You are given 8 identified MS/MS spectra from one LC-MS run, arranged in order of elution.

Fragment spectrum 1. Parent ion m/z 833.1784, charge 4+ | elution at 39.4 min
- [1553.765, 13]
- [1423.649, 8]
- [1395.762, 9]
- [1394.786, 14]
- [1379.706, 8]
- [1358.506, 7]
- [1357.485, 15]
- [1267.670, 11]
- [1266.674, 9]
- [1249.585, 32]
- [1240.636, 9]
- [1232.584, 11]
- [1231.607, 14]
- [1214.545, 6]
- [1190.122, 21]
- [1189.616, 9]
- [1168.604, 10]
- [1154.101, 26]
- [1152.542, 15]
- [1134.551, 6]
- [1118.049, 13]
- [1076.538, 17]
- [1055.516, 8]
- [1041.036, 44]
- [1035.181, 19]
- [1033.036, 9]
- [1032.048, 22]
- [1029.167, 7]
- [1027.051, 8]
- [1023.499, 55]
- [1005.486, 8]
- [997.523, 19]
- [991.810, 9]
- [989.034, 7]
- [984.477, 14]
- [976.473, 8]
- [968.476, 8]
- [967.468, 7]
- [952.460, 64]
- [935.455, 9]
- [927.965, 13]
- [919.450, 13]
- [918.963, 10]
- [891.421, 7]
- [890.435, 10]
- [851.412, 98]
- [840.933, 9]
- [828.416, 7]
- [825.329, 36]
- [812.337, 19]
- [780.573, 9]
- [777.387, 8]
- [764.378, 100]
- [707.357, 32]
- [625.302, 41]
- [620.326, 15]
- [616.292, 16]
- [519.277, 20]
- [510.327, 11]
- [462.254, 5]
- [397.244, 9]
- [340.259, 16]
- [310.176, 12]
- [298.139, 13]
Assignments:
| m/z | ion |
|---|---|
| 462.254 | y(4) |
| 519.277 | y(5) +G |
| 620.326 | y(6) +T |
| 707.357 | y(7) +S |
| 764.378 | y(8) +G |
| 851.412 | y(9) +S |
| 952.460 | y(10) +T |
| 1023.499 | y(11) +A |
| 1152.542 | y(12) +E |
| 1249.585 | y(13) +P |
| 625.302 | y(13)^2 |
| 1423.649 | y(15) +SS |
| 968.476 | y(20)^2 |
| 1035.181 | y(30)^3 |
| 340.259 | b(3) +LII |
| 1266.674 | b(11) |
| 1394.786 | b(12) +K |
| 997.523 | b(18)^2 |
| 1041.036 | b(19)^2 +S |
| 1154.101 | b(21)^2 +PE |
| 1189.616 | b(22)^2 +A |
| 1005.486 | y(11)-H2O |
| 1232.584 | y(13)-NH3 |
| 616.292 | y(13)-H2O^2 |
| 510.327 | b(5)-H2O |
| 989.034 | b(18)-NH3^2 |
| 1032.048 | b(19)-H2O^2 |
| 1231.607 | b(23)-NH3^2 |
| 298.139 | int PEA |
| 1190.122 | b(22)^2 iso1 |
| 1267.670 | b(11) iso1 |
Peptide candidates:
1. LIISTPNQRNEKPTQSVSSPEATSGSTGSVEK, 99%
Share of listed intensity explained: 69%; Order not shown by the fragments: S4-E11, P13-V17, S29-K32

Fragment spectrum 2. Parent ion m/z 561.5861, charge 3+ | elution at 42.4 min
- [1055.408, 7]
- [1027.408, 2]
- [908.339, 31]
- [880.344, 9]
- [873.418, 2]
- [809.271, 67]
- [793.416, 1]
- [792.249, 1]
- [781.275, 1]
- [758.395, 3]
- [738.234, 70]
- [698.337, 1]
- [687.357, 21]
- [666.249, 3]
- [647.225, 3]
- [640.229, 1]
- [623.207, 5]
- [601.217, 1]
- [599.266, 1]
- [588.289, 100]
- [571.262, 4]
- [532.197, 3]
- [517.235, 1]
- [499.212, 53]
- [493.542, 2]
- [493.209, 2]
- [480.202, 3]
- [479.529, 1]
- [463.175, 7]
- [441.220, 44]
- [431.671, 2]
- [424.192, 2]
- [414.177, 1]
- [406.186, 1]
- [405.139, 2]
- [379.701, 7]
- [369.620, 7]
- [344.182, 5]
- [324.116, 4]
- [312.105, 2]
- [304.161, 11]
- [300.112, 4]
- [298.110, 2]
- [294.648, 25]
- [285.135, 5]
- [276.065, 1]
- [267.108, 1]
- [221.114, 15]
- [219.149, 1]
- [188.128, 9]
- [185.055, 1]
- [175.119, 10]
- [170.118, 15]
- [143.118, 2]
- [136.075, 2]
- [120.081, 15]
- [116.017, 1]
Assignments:
| m/z | ion |
|---|---|
| 175.119 | y(1) +R |
| 304.161 | y(2) +E |
| 441.220 | y(3) +H |
| 221.114 | y(3)^2 |
| 588.289 | y(4) +F |
| 294.648 | y(4)^2 |
| 687.357 | y(5) +V |
| 344.182 | y(5)^2 |
| 758.395 | y(6) +A |
| 379.701 | y(6)^2 |
| 873.418 | y(7) +D |
| 517.235 | y(8)^2 +C(+57.02) |
| 424.192 | y(3)-NH3 |
| 571.262 | y(4)-NH3 |
| 908.339 | b(6)-NH3 |
| 143.118 | a(1) |
| 267.108 | int HE |
| 276.065 | int C(+57.02)D |
| 285.135 | int FH |
| 414.177 | int FHE |
| 480.202 | int C(+57.02)RY |
| 640.229 | int C(+57.02)RYC(+57.02) |
| 120.081 | Imm-F |
| 136.075 | Imm-Y |
Peptide candidates:
1. (+42.01)-KC(+57.02)RYC(+57.02)DAVFHER, 90%
Share of listed intensity explained: 52%; Order not shown by the fragments: K1-Y4

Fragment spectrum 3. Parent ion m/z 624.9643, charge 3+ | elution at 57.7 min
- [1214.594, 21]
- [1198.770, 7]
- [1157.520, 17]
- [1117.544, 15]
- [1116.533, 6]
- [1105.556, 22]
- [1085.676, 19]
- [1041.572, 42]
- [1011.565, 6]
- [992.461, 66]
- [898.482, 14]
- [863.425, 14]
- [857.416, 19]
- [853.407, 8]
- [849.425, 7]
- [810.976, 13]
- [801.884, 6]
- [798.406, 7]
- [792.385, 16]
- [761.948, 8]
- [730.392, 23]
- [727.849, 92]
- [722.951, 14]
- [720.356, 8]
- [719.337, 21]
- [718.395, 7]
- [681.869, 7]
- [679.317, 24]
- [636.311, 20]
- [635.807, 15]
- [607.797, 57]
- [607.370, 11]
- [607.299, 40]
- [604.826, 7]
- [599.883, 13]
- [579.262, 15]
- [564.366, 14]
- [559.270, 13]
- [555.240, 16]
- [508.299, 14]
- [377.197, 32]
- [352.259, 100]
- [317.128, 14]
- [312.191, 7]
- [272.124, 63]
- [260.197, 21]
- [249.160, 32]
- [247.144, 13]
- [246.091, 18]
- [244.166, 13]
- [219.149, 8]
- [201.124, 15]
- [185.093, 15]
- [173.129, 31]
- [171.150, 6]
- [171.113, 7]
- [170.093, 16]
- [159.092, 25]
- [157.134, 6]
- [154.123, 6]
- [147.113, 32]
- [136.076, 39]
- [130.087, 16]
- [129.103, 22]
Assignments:
| m/z | ion |
|---|---|
| 147.113 | y(1) +K |
| 720.356 | y(6) |
| 857.416 | y(7) +H |
| 1157.520 | y(10) +GNE |
| 579.262 | y(10)^2 |
| 635.807 | y(11)^2 +L |
| 679.317 | y(12)^2 +S |
| 727.849 | y(13)^2 +P |
| 272.124 | b(2) +(+43.01)-DL |
| 129.103 | y(1)-H2O |
| 130.087 | y(1)-NH3 |
| 719.337 | y(13)-NH3^2 |
| 792.385 | y(14)-H2O^2 |
| 636.311 | y(11)^2 iso1 |
Peptide candidates:
1. (+43.01)-DLFPSLGNEHNQTTEK, 99%
Share of listed intensity explained: 29%; Order not shown by the fragments: D1-L2, G7-E9, N11-E15

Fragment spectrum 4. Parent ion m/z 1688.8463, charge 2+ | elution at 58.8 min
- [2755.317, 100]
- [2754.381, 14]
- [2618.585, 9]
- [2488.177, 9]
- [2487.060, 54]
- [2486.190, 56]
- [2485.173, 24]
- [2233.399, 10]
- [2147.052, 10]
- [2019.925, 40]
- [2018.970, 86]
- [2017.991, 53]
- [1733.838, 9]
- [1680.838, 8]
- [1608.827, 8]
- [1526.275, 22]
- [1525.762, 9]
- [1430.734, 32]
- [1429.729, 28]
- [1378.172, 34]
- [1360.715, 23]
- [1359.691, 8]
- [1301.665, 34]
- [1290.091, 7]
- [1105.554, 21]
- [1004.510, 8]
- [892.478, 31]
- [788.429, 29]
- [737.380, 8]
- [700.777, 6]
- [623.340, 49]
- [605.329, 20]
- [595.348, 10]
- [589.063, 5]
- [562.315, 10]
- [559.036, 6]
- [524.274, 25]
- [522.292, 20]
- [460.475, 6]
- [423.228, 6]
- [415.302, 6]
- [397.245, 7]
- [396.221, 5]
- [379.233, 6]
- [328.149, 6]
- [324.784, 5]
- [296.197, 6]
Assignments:
| m/z | ion |
|---|---|
| 788.429 | y(7) |
| 1004.510 | y(9) +SE |
| 1105.554 | y(10) +T |
| 1301.665 | y(12) +PV |
| 1429.729 | y(13) +Q |
| 2017.991 | y(19) |
| 2485.173 | y(23) |
| 2754.381 | y(26) +PTA |
| 328.149 | b(3) +TPE |
| 524.274 | b(5) +PV |
| 623.340 | b(6) +V |
| 892.478 | b(9) +PTA |
| 1359.691 | b(13) |
| 605.329 | b(6)-H2O |
| 1525.762 | b(15)-H2O |
| 595.348 | a(6) |
| 296.197 | int PVV |
| 397.245 | int VVPT |
| 522.292 | int PEPVV |
| 1430.734 | y(13) iso1 |
| 2486.190 | y(23) iso1 |
Peptide candidates:
1. TPEPVVPTAPELQPSTSTDQPVTSEPTSQVTR, 90%
Share of listed intensity explained: 50%; Order not shown by the fragments: T1-E3, P4-V5, P7-A9, P10-Q13, P14-D19, P21-V22, S24-E25, P26-R32

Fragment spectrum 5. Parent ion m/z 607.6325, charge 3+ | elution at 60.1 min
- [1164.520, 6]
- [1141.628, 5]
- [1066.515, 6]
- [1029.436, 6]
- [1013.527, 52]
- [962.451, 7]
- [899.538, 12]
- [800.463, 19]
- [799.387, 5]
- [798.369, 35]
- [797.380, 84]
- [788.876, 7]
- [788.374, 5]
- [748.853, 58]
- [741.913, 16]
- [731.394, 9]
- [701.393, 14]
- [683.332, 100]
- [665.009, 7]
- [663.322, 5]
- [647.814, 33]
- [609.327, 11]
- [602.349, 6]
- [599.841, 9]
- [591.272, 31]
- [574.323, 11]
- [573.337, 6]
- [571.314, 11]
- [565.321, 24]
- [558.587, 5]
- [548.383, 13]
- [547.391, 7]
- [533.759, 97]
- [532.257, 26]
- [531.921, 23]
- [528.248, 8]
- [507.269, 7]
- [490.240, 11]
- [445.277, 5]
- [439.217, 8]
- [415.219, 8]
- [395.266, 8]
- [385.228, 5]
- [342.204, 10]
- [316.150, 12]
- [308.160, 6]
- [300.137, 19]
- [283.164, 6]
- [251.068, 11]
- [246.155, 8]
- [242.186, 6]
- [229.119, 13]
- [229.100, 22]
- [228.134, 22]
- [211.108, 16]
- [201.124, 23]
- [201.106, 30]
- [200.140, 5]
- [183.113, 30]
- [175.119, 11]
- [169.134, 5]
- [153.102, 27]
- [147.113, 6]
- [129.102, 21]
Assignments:
| m/z | ion |
|---|---|
| 175.119 | y(1) +R |
| 565.321 | y(4) +FSR |
| 283.164 | y(4)^2 |
| 490.240 | y(8)^2 |
| 1066.515 | y(9) +S |
| 533.759 | y(9)^2 |
| 591.272 | y(10)^2 +D |
| 647.814 | y(11)^2 +I |
| 683.332 | y(12)^2 +A |
| 748.853 | y(13)^2 +M |
| 797.380 | y(14)^2 +P |
| 531.921 | y(14)^3 |
| 228.134 | b(2) +LN |
| 663.322 | y(5)-NH3 |
| 962.451 | y(8)-NH3 |
| 1164.520 | y(10)-NH3 |
| 788.374 | y(14)-H2O^2 |
| 211.108 | b(2)-NH3 |
| 308.160 | b(3)-NH3 |
| 200.140 | a(2) |
| 201.106 | int PM-CO |
| 201.124 | int ID-CO |
| 229.100 | int PM |
| 229.119 | int ID |
| 300.137 | int PMA |
| 316.150 | int IDS |
| 528.248 | int PMAID |
| 532.257 | y(14)^3 iso1 |
| 788.876 | y(14)-H2O^2 iso1 |
Peptide candidates:
1. LNPMAIDSPAMDFSRR, 99%
Share of listed intensity explained: 63%; Order not shown by the fragments: L1-N2, P9-D12, F13-R15

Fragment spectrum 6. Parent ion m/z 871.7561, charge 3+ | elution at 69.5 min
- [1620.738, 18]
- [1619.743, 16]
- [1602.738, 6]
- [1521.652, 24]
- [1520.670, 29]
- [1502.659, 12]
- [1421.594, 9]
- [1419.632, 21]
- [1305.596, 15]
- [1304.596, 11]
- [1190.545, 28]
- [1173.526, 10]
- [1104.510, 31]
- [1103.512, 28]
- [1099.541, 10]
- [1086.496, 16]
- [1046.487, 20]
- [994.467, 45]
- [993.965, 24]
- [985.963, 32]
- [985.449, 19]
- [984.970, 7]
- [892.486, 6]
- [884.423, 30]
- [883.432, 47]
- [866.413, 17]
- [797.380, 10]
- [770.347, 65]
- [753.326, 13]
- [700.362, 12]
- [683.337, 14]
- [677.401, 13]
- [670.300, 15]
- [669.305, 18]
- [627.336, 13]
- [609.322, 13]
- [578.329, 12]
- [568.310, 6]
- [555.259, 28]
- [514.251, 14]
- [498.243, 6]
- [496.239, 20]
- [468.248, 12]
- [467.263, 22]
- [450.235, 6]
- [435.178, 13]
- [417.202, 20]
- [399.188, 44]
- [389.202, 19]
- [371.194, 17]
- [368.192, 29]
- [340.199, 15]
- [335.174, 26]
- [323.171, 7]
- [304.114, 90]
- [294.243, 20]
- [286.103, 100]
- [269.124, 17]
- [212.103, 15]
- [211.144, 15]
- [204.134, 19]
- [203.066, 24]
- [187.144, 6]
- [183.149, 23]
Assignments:
| m/z | ion |
|---|---|
| 204.134 | y(2) +GK |
| 335.174 | y(3) +M |
| 498.243 | y(4) +Y |
| 555.259 | y(5) +G |
| 669.305 | y(6) +N |
| 770.347 | y(7) +T |
| 883.432 | y(8) +I |
| 1046.487 | y(9) +Y |
| 1103.512 | y(10) +G |
| 1190.545 | y(11) +S |
| 1304.596 | y(12) +N |
| 1419.632 | y(13) +N(+0.98) |
| 1520.670 | y(14) +T |
| 1619.743 | y(15) +V |
| 993.965 | y(19)^2 |
| 203.066 | b(2) +SD |
| 304.114 | b(3) +T |
| 417.202 | b(4) +I |
| 514.251 | b(5) +P |
| 627.336 | b(6) +I |
| 753.326 | y(7)-NH3 |
| 866.413 | y(8)-NH3 |
| 1086.496 | y(10)-NH3 |
| 1173.526 | y(11)-NH3 |
| 1502.659 | y(14)-H2O |
| 1602.738 | y(15)-NH3 |
| 984.970 | y(19)-H2O^2 |
| 985.449 | y(19)-NH3^2 |
| 286.103 | b(3)-H2O |
| 399.188 | b(4)-H2O |
| 496.239 | b(5)-H2O |
| 609.322 | b(6)-H2O |
| 389.202 | a(4) |
| 183.149 | int IP-CO |
| 211.144 | int IP |
| 212.103 | int PN |
| 269.124 | int PNG |
| 368.192 | int PNGV |
| 467.263 | int PNGVV |
| 568.310 | int PNGVVT |
| 578.329 | int PIPNGV |
| 994.467 | y(19)^2 iso1 |
| 1104.510 | y(10) iso1 |
| 1305.596 | y(12) iso1 |
| 1620.738 | y(15) iso1 |
Peptide candidates:
1. SDTIPIPNGVVTN(+0.98)NSGYITNGYMGK, 85%
2. SDTIPIPNGVVTNN(+0.98)SGYITNGYMGK, 10%
3. SDTIPIPN(+0.98)GVVTNNSGYITNGYMGK, 5%
Share of listed intensity explained: 80%; Order not shown by the fragments: S1-D2, P7-V10, G24-K25

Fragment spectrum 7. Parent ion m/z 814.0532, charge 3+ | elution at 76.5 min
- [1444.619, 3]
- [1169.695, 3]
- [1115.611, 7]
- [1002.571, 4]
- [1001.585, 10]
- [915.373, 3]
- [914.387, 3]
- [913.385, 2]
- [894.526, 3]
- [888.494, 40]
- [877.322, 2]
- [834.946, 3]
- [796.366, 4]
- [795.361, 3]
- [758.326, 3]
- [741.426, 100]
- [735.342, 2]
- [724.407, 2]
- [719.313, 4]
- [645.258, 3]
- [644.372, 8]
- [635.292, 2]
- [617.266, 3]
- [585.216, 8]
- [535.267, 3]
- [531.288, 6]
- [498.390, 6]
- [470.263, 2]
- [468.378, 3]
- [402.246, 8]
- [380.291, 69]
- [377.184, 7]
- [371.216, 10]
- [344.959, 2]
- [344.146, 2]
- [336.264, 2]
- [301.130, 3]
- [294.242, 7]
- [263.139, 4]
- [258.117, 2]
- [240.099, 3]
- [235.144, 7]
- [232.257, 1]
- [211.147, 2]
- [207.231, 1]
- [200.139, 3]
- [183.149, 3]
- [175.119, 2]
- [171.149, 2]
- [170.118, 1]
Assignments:
| m/z | ion |
|---|---|
| 175.119 | y(1) +R |
| 402.246 | y(3) +IN |
| 531.288 | y(4) +E |
| 644.372 | y(5) +L |
| 741.426 | y(6) +P |
| 371.216 | y(6)^2 |
| 888.494 | y(7) +F |
| 1001.585 | y(8) +L |
| 1115.611 | y(9) +N |
| 263.139 | b(2) +YV |
| 377.184 | b(3) +N |
| 724.407 | y(6)-NH3 |
| 617.266 | b(5)-NH3 |
| 235.144 | a(2) |
| 301.130 | int NW |
| 470.263 | int LEIN |
Peptide candidates:
1. YVNWAC(+57.02)SGEEQNLFPLEINR at M+1, 90%
Share of listed intensity explained: 57%; Order not shown by the fragments: Y1-V2, W4-Q11, I18-N19

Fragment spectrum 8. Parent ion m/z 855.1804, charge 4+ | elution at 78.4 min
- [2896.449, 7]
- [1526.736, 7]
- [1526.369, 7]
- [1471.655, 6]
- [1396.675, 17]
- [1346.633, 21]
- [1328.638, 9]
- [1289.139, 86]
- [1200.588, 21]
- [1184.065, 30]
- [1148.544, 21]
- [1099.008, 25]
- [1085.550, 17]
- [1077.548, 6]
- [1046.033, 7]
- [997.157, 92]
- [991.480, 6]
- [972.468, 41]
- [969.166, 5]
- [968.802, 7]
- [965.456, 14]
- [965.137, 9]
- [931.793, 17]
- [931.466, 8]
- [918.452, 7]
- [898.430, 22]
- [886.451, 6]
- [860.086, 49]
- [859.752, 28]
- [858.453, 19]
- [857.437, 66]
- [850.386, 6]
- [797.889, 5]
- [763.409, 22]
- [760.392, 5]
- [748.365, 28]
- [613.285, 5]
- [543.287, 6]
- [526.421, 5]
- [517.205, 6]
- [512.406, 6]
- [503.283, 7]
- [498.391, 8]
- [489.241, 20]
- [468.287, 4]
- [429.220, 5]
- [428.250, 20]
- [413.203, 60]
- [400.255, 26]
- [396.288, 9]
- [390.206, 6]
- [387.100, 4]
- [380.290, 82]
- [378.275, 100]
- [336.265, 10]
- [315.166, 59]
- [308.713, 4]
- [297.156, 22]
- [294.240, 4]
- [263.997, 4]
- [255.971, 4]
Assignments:
| m/z | ion |
|---|---|
| 489.241 | y(4) |
| 1099.008 | y(17)^2 |
| 1148.544 | y(18)^2 +V |
| 1184.065 | y(19)^2 +A |
| 1289.139 | y(21)^2 +PI |
| 859.752 | y(21)^3 |
| 1346.633 | y(22)^2 +D |
| 997.157 | y(25)^3 +PTV |
| 315.166 | b(3) +LSN |
| 428.250 | b(4) +L |
| 297.156 | b(3)-H2O |
| 400.255 | a(4) |
| 413.203 | int PTVD |
| 860.086 | y(21)^3 iso1 |
Peptide candidates:
1. LSNLPTVDPIAVC(+57.02)HELYNTIRDYKDEQGR at M+1, 90%
Share of listed intensity explained: 45%; Order not shown by the fragments: L1-N3, P5-V7, P9-I10, C13-D25, E26-R29

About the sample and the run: Organism(s): Homo sapiens. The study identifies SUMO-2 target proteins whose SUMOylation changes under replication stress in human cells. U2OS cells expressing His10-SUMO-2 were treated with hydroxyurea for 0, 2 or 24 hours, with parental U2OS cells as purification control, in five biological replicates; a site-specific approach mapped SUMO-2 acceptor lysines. The sample: strain: U2OS; treatment: hydroxyurea; time: 24 h; extract: His10-SUMO-2 conjugate purification (denaturing). Proteins were cut into peptides with trypsin. Fragmentation was done with HCD.